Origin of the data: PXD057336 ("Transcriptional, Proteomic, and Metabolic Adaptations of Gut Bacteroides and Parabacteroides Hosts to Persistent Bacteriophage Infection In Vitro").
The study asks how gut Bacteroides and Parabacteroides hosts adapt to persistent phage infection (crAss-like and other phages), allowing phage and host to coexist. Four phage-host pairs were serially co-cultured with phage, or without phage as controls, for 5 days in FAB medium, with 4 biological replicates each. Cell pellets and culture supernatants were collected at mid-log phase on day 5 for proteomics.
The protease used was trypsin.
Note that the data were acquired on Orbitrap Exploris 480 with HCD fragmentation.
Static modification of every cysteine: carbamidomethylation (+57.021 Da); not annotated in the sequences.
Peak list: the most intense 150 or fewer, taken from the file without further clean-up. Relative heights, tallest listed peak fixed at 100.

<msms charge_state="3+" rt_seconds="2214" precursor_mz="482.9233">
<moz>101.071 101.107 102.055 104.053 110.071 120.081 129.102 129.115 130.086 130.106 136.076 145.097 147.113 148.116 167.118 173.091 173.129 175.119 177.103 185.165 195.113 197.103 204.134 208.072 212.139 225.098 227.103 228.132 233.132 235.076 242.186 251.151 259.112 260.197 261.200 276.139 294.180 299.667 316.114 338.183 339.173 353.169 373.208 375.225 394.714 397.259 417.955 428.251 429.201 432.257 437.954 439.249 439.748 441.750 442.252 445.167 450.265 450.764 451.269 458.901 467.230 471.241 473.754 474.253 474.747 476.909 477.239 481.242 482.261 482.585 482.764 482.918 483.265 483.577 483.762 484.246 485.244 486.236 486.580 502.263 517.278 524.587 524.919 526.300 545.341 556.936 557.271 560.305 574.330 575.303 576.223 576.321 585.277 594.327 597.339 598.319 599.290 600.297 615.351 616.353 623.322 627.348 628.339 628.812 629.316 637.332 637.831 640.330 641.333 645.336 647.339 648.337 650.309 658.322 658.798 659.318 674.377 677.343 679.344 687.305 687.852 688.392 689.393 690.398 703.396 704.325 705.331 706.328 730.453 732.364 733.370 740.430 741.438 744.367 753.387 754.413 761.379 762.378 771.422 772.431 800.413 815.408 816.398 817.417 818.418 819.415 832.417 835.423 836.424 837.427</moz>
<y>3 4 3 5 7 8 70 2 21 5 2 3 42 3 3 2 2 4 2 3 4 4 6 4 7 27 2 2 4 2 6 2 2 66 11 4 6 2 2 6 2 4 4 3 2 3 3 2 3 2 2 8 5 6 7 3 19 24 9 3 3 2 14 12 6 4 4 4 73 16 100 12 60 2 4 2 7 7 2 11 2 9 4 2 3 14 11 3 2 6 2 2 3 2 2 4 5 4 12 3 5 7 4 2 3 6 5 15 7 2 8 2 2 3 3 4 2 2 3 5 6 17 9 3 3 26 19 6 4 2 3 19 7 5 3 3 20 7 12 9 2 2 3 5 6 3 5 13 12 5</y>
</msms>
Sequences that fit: {"SKATNLANSDQIGK": "99%"}
Modified residues: none
Elemental formula: C59H103N19O23
Monoisotopic mass: 1445.7474 Da
Precursor mass error: +0.4 ppm
Explained intensity: 19%
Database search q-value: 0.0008
Fragment assignments:
- y1, 147.113
- y2, 204.134
- y5, 560.305
- y6, 647.339
- y7, 761.379
- y8, 832.417
- b5, 502.263
- b6, 615.351
- y1-H2O, 129.102
- y1-NH3, 130.086
- y4-NH3, 428.251
- b6-H2O, 597.339
- b6-NH3, 598.319
- b6-NH3++, 299.667
- imm Q, 101.071
- imm K, 101.107
- y1-H2O M+1, 130.106
- y1 M+1, 148.116
- b6 M+1, 616.353
- y6 M+1, 648.337
- y7 M+1, 762.378
Probable second peptide in the scan: KM[+15.9949]LAEDLK [z=2] - y2 260.197, b2 276.139, y3 375.225, y5 575.303, y6 688.392, b6 704.325, b7 817.417, y7 835.423